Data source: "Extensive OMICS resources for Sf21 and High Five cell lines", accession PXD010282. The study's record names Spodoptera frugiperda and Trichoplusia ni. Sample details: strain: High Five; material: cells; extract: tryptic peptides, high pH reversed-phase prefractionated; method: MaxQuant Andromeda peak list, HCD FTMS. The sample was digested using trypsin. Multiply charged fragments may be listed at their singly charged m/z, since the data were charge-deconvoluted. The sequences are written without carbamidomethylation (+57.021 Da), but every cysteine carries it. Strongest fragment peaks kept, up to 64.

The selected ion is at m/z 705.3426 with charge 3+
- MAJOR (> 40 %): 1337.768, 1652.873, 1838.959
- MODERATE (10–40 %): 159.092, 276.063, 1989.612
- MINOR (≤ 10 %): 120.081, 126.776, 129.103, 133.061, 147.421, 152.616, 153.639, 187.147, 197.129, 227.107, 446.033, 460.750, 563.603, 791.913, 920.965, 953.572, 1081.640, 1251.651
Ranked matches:
1) DCWAEDPNIRPDFPIIR - 0.60
Marked peaks:
y11	1337.77
y14	1652.87
y15	1838.96
immonium W	159.09
b2	276.06
immonium F	120.08